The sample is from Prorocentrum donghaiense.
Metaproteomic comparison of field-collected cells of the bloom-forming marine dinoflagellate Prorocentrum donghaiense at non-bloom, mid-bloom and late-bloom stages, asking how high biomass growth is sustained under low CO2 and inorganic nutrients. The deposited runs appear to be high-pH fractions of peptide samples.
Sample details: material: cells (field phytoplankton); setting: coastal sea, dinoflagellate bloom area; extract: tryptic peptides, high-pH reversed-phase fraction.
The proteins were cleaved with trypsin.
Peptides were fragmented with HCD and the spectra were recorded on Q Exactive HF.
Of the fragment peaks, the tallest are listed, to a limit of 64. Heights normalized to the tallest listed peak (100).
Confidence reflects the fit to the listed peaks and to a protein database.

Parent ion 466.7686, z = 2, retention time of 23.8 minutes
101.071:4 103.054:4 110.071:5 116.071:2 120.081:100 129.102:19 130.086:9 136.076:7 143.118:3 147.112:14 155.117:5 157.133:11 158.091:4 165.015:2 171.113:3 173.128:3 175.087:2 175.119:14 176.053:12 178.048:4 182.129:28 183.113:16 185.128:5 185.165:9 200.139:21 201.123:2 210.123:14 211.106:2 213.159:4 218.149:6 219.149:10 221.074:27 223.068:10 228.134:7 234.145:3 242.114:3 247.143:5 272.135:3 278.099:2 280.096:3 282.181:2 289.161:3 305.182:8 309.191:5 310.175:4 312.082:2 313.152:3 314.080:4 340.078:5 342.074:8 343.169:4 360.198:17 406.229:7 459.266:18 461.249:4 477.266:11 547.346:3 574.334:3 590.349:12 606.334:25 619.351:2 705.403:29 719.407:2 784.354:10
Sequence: QVVFVANR - very strong, 99%
Elemental formula: C42H69N13O11 | Calculated monoisotopic mass: 931.5240 Da | Intensity explained: 50% | Backbone bonds with an ion: 6 of 7 | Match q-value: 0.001 | Neutral mass: 931.523 Da | Order taken from the database: Q1-V2
Peak annotations:
y1	175.119
y2	289.161
y3	360.198
y4	459.266
y5	606.334
y6	705.403
b2	228.134
y1-NH3	158.091
y2-NH3	272.135
y3-NH3	343.169
b2-H2O	210.123
b2-NH3	211.106
b3-H2O	309.191
b3-NH3	310.175
a1	101.071
a2	200.139
VA-CO internal	143.118
VA internal	171.113
VF-CO internal	219.149
VF internal	247.143
immonium F	120.081